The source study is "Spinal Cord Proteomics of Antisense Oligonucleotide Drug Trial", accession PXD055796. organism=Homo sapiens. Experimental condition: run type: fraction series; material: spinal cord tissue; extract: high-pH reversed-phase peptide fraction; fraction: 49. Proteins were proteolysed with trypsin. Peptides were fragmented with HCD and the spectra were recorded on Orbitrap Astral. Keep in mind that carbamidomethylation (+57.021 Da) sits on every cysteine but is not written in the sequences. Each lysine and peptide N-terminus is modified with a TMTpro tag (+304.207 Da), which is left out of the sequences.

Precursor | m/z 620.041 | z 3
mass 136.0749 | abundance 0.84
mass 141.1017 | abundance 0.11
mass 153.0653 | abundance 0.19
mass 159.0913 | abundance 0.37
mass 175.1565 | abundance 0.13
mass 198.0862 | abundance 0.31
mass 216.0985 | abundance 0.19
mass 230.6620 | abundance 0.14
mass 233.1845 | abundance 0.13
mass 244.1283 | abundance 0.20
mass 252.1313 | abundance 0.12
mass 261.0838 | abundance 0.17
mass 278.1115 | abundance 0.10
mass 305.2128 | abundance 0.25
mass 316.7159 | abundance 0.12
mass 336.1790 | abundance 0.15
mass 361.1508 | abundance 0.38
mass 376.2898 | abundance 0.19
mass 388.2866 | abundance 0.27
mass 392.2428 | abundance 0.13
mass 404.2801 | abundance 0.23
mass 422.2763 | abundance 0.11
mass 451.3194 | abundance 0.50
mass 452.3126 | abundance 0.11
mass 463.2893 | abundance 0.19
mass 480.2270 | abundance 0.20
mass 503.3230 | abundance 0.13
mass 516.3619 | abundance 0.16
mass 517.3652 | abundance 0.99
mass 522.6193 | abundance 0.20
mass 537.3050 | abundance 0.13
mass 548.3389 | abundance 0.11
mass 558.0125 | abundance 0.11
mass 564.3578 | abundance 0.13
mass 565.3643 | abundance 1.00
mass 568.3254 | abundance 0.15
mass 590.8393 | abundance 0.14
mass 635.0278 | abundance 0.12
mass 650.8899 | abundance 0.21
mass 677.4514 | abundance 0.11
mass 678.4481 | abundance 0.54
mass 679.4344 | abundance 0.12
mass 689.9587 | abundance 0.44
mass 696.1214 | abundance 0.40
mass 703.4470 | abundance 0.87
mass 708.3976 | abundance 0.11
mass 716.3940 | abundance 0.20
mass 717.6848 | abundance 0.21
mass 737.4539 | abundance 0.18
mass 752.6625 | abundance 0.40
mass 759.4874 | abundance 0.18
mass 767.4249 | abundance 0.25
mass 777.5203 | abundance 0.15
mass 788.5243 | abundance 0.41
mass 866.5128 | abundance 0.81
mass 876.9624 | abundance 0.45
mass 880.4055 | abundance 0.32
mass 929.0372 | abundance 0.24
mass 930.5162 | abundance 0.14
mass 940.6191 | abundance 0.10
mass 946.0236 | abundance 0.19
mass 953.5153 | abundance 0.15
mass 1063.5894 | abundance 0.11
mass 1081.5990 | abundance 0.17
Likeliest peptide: VLWYNTVLNK (very strong, 99%)
Calculated monoisotopic mass: 1857.1010 Da
Explained intensity: 46%
Protein match: Dol-P-Man:Man(7)GlcNAc(2)-PP-Dol alpha-1,6-mannosyltransferase (ALG12, Q9BV10)
Species: Homo sapiens
Annotated peaks:
136.0749  Imm-Y
159.0913  Imm-W
198.0862  internal NT-H2O
216.0985  internal NT
278.1115  internal YN
305.2128  cleaved tag
376.2898  a1
404.2801  b1
451.3194  y1
517.3652  b2
548.3389  y2-NH3
565.3643  y2
678.4481  y3
703.4470  b3
777.5203  y4
866.5128  b4
1063.5894  b6-H2O
1081.5990  b6